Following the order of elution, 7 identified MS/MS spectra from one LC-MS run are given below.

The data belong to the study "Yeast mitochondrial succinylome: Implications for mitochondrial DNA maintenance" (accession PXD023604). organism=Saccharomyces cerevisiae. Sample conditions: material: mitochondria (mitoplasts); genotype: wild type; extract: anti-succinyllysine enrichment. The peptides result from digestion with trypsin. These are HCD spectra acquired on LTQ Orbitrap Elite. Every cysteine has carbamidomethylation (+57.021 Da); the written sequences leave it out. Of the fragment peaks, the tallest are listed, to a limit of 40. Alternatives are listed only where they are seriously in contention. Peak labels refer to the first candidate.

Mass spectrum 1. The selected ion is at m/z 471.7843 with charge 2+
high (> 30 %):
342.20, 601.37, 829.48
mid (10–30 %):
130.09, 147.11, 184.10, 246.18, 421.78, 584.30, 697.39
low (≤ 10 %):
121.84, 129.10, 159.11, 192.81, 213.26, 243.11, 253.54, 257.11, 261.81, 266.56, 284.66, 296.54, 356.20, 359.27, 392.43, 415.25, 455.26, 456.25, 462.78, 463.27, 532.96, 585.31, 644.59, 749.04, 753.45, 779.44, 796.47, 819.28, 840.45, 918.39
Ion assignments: y1 +K 147.11 | y2 +V 246.18 | y3 +I 359.27 | y5 +NQ 601.37 | y6 +K(succ) 829.48 | y6^2 415.25 | b2 +LK(succ) 342.20 | b4 +NQ 584.30 | b5 +I 697.39 | y1-18 129.10 | y1-17 130.09 | b6-17 779.44 | p-18^2 462.78 | p-17^2 463.27 | int(NQ) 243.11 | int(NQI) 356.20 | int(NQIV) 455.26
Putative peptide: LK(succ)NQIVK
Match probability: 99%
Runners-up: -
Bond coverage: 5 of 6 | Protein match: External NADH-ubiquinone oxidoreductase 1, mitochondrial (NDE1, P40215) | Residues: 475-481 | Neutral mass: 941.554 Da

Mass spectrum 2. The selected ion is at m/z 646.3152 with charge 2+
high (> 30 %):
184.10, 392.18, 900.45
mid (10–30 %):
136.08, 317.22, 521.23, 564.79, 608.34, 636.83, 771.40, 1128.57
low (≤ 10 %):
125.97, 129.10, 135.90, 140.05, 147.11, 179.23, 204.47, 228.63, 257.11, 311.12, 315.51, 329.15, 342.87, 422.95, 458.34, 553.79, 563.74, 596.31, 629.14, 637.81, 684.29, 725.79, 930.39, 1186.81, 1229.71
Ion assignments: y1 +K 147.11 | y3 +GL 317.22 | y5 +YQ 608.34 | y6 +Y 771.40 | y7 +E 900.45 | y8 +K(succ) 1128.57 | y8^2 564.79 | b2 +YK(succ) 392.18 | b3 +E 521.23 | b4 +Y 684.29 | y1-18 129.10 | p-17^2 637.81 | Imm-Y 136.08
Putative peptide: YK(succ)EYYQGLK
Match probability: 99%
Runners-up: -
Bond coverage: 6 of 8 | Protein match: Large ribosomal subunit protein mL44 (MRPL3, P36516) | Residues: 73-81 | Neutral mass: 1290.616 Da

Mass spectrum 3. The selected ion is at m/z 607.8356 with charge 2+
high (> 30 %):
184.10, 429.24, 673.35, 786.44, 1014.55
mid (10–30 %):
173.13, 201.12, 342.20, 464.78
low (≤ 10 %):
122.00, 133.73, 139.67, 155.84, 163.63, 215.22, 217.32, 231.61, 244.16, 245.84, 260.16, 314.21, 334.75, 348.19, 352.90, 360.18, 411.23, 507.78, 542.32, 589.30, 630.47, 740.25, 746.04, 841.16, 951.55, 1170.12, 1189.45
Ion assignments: y6 673.35 | y7 +L 786.44 | y8 +K(succ) 1014.55 | y8^2 507.78 | b2 +SL 201.12 | b3 +K(succ) 429.24 | b4 +L 542.32 | b3-18 411.23 | a2 173.13 | int(LK(succ)-28) 314.21 | int(LK(succ)) 342.20
Putative peptide: SLK(succ)LPDSVQK
Match probability: 90%
Runners-up: -
Bond coverage: 3 of 9 | Protein match: Lon protease homolog, mitochondrial (PIM1, P36775) | Residues: 536-545 | Neutral mass: 1213.657 Da

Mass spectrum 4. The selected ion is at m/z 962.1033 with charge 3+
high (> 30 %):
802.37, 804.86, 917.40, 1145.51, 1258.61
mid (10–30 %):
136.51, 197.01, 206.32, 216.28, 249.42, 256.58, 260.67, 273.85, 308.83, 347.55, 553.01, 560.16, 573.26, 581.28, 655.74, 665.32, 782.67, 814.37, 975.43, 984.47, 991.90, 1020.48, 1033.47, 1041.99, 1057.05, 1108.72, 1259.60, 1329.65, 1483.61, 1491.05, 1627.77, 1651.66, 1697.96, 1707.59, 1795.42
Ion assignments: y7 802.37 | y8 +D 917.40 | y9 +K(succ) 1145.51 | y9^2 573.26 | y10 +L 1258.61 | y11 +A 1329.65 | y11^2 665.32 | b9 1020.48 | b17^2 984.47 | b18^2 +D 1041.99 | b15-18^2 804.86 | b17-18^2 975.43 | b18-17^2 1033.47
Putative peptide: TPHEIQEANSVDM(ox)SALK(succ)DPQTDADR
Match probability: 90%
Runners-up: -
Bond coverage: 6 of 24 | Protein match: Cytochrome b-c1 complex subunit Rieske, mitochondrial (RIP1, P08067) | Residues: 122-146 | Neutral mass: 2883.288 Da

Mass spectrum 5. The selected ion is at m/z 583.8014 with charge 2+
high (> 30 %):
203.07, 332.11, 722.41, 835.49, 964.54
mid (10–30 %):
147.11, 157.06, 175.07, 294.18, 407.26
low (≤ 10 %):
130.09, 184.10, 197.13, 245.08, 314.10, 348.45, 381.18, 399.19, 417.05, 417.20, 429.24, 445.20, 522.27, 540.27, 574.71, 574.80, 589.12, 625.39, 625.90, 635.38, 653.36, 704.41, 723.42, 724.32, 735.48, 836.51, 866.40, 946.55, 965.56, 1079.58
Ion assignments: y1 +K 147.11 | y2 +F 294.18 | y3 +L 407.26 | y4 +K(succ) 635.38 | y5 +S 722.41 | y6 +I 835.49 | y7 +E 964.54 | b2 +SD 203.07 | b3 +E 332.11 | b4 +I 445.20 | y1-17 130.09 | b3-18 314.10 | a2 175.07 | int(DE) 245.08
Putative peptide: SDEISK(succ)LFK
Match probability: 99%
Runners-up: -
Bond coverage: 7 of 8 | Protein match: 2-isopropylmalate synthase (LEU4, P06208) | Residues: 459-467 | Neutral mass: 1165.588 Da

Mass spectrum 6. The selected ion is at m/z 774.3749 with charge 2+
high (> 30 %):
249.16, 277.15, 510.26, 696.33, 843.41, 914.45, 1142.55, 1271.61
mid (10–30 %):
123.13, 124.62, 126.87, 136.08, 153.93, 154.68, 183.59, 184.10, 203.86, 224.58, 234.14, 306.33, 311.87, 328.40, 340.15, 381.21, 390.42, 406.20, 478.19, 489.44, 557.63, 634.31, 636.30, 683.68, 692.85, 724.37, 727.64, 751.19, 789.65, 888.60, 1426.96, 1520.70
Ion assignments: y2 +SK 234.14 | y3 +F 381.21 | y4 +E 510.26 | y5 +W 696.33 | y6 +F 843.41 | y7 +A 914.45 | y8 +K(succ) 1142.55 | y9 +E 1271.61 | y9^2 636.30 | y10^2 +L 692.85 | b2 +YL 277.15 | b3 +E 406.20 | b4 +K(succ) 634.31 | a2 249.16 | Imm-Y 136.08
Putative peptide: YLEK(succ)AFWEFSK
Match probability: 99%
Runners-up: -
Bond coverage: 9 of 10 | Protein match: Glycerol-3-phosphate dehydrogenase, mitochondrial (GUT2, P32191) | Residues: 119-129 | Neutral mass: 1546.735 Da

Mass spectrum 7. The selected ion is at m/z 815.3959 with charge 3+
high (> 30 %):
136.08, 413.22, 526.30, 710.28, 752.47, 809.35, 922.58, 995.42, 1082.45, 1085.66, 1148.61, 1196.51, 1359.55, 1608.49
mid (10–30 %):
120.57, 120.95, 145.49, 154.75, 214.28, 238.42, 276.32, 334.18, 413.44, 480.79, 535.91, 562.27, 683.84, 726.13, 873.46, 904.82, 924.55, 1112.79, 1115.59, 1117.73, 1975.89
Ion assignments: y6 710.28 | y7 +V 809.35 | y9 +GE 995.42 | y10 +S 1082.45 | y11 +N 1196.51 | y12 +Y 1359.55 | b4 413.22 | b5 +I 526.30 | b7 +IL 752.47 | b9 +GI 922.58 | b10 +Y 1085.66 | int(GIY) 334.18 | Imm-Y 136.08
Putative peptide: AVQNIILGIYYNSGEVCCAGSR
Match probability: 90%
Runners-up: -
Bond coverage: 10 of 21 | Protein match: Potassium-activated aldehyde dehydrogenase, mitochondrial (ALD4, P46367) | Residues: 308-329 | Neutral mass: 2443.166 Da